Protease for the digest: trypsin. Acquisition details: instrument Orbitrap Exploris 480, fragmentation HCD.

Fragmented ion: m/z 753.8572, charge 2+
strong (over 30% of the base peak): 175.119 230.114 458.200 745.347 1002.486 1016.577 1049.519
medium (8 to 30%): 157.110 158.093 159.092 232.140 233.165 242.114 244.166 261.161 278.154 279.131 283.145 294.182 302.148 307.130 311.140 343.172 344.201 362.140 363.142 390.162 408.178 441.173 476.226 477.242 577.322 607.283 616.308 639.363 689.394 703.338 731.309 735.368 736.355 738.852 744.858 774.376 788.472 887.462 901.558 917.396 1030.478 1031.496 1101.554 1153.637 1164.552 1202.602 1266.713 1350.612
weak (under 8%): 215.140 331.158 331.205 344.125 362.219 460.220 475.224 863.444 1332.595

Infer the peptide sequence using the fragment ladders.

The 2+ precursor at m/z 753.8572 corresponds to a neutral mass of 1505.700 Da.

y series | from C-terminus | start H2O + H+ (19.018):
y1 175.119: +156.101 = R
y2 232.140: +57.021 = G
y? 477.242: +245.102 = a gap, perhaps M + N
y? 863.444: +386.202 = an unassigned stretch
y? 1049.519: +186.075 = W
y? 1164.552: +115.033 = D
y? 1350.612: +186.060 = a gap, perhaps W, or A + D, or E + G
How far from the last y ion to MH+? 156.10 = R

The b-ion series, read from the N-terminus, with a start of 1.007 (one proton):
b? 343.172: +342.165 = a gap, perhaps R + W
b? 458.200: +115.028 = D
b? 731.309: +273.109 = a gap, perhaps C(+57.02) + L/I, or S + W
b? 917.396: +186.087 = W
b? 1030.478: +113.082 = L/I
b? 1332.595: +302.117 = an unassigned stretch
What remains between the final b ion and the whole peptide (MH+, less water)? 156.10 = R

From b 731.309, y 863.444 and the neutral mass: 87.04 = S

That gives R<186.060>DWSWL<245.102>GR; these steps do not settle the rest. I and L are not distinguished.

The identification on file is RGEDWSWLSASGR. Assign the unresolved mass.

186.060 Da is GE, whose residues add up to 186.064.
245.102 Da is SAS, whose residues add up to 245.101.
Its calculated mass is 1505.701 Da, and the precursor gives 1505.700.

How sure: high, 99%
Assignments: 175.119 (y1+) | 232.140 (y2+) | 477.242 (y5+) | 863.444 (y8+) | 1049.519 (y9+) | 1164.552 (y10+) | 1350.612 (y12+) | 343.172 (b3+) | 458.200 (b4+) | 731.309 (b6+) | 917.396 (b7+) | 1030.478 (b8+) | 1332.595 (b12+) | 157.110 (y1-H2O+) | 158.093 (y1-NH3+) | 302.148 (y3-NH3+) | 460.220 (y5-NH3+) | 1031.496 (y9-H2O+) | 441.173 (b4-NH3+) | 1002.486 (a8+) | 744.858 (parent-H2O++) | 745.347 (parent-NH3++) | 159.092 (W immonium)